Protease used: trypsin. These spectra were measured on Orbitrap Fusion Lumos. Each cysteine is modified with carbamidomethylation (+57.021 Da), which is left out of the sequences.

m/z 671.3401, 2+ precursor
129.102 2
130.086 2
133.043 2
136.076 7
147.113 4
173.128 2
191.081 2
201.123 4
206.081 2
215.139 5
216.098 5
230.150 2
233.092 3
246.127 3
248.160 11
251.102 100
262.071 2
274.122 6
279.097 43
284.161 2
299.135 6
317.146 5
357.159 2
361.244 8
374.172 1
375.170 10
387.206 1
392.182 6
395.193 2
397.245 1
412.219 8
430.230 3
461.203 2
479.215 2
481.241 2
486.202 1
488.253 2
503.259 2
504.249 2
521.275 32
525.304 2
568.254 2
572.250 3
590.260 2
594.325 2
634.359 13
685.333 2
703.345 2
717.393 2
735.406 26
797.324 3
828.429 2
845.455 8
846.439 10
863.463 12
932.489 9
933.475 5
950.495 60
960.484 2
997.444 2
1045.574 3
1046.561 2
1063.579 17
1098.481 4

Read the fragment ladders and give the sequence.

The precursor is at m/z 671.3401, its charge is 2+, and its neutral mass is 1340.666 Da.

y ladder (C-terminus first), start = water + proton (19.018):
y1 147.113: +128.095 = K
y2 248.160: +101.047 = T
y3 361.244: +113.084 = L/I
y4 521.275: +160.031 = C(+57.02)
y5 634.359: +113.084 = L/I
y6 735.406: +101.047 = T
y7 863.463: +128.057 = Q
y8 950.495: +87.032 = S
y9 1063.579: +113.084 = L/I
The last y ion falls 278.09 short of MH+, which corresponds to a gap, perhaps D + Y, or F + M, or M + M(+15.99)

b-ion ladder, read starting at the N-terminus, from a single proton (1.007):
b2 279.097: +278.090 = a gap, perhaps D + Y, or F + M, or M + M(+15.99)
b3 392.182: +113.085 = L/I
b4 479.215: +87.033 = S

These singly charged ions give only part of the sequence: (278.090 Da)LSQTLCLTK. I and L are not distinguished.

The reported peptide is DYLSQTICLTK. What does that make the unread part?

- DY: calculated 278.090, observed 278.090
The whole peptide comes to 1340.665 Da, against 1340.666 measured.

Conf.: 99%
Ions assigned: 129.102: y1-H2O | 130.086: y1-NH3 | 133.043: immonium C(cam) | 136.076: immonium Y | 147.113: y1 | 173.128: internal LS-CO | 201.123: internal LS | 215.139: internal TI | 216.098: internal SQ | 230.150: y2-H2O | 246.127: internal IC-CO | 248.160: y2 | 251.102: a2 | 274.122: internal IC | 279.097: b2 | 299.135: internal SQT-H2O | 317.146: internal SQT | 357.159: internal TIC-H2O | 361.244: y3 | 374.172: b3-H2O | 375.170: internal TIC | 387.206: internal ICL | 392.182: b3 | 430.230: internal LSQT | 461.203: b4-H2O | 479.215: b4 | 488.253: internal TICL | 503.259: y4-H2O | 504.249: y4-NH3 | 521.275: y4 | 634.359: y5 | 717.393: y6-H2O | 735.406: y6 | 845.455: y7-H2O | 846.439: y7-NH3 | 863.463: y7 | 932.489: y8-H2O | 933.475: y8-NH3 | 950.495: y8 | 1045.574: y9-H2O | 1046.561: y9-NH3 | 1063.579: y9